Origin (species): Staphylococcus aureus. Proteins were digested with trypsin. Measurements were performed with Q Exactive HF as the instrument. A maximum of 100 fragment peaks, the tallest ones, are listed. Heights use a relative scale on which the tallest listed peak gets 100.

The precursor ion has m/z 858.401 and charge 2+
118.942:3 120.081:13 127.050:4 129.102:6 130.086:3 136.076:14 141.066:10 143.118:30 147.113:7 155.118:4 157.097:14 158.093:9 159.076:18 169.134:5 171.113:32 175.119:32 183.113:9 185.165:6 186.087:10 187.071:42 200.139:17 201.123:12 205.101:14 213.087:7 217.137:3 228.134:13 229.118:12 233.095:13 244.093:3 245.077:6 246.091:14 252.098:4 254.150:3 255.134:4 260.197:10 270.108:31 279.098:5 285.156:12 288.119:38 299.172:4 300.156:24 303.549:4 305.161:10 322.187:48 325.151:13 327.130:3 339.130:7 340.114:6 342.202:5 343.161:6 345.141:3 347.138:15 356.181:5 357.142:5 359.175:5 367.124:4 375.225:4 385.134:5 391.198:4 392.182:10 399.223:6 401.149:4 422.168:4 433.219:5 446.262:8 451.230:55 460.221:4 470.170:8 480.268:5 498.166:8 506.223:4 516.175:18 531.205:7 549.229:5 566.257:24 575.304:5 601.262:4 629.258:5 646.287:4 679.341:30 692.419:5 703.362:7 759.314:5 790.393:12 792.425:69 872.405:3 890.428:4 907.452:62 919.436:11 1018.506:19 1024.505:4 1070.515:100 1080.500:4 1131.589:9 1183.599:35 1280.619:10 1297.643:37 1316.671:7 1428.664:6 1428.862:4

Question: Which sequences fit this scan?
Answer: GETMNLYDIIDEFR
P(correct): 99%

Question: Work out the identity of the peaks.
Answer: 120.08 = imm. F; 136.08 = imm. Y; 158.09 = y1-NH3; 159.08 = a2; 175.12 = y1; 187.07 = b2; 200.14 = int(NL-CO); 201.12 = int(DI-CO); 205.10 = int(TM-CO); 228.13 = int(NL); 229.12 = int(DI); 233.10 = int(TM); 245.08 = int(DE); 246.09 = int(MN); 270.11 = b3-H2O; 279.10 = int(YD); 288.12 = b3; 305.16 = y2-NH3; 322.19 = y2; 342.20 = int(DII); 347.14 = int(TMN); 359.18 = int(MNL); 391.20 = int(NLY); 392.18 = int(LYD); 401.15 = b4-H2O; 433.22 = y3-H2O; 451.23 = y3; 460.22 = int(TMNL); 506.22 = int(NLYD); 516.18 = b5-NH3; 549.23 = y4-NH3; 566.26 = y4; 629.26 = b6-NH3; 646.29 = b6; 679.34 = y5; 792.43 = y6; 890.43 = y7-NH3; 907.45 = y7; 1070.52 = y8; 1183.60 = y9; 1280.62 = y10-NH3; 1297.64 = y10
Probable second peptide in the scan: GLEVGQIVESGAEADIK (2+), giving 147.11 = y1; 171.11 = b2; 260.20 = y2; 300.16 = b3; 375.23 = y3; 399.22 = b4; 446.26 = y4; 575.30 = y5; 703.36 = y7; 790.39 = y8; 919.44 = y9; 1018.51 = y10; 1131.59 = y11; 1316.67 = y13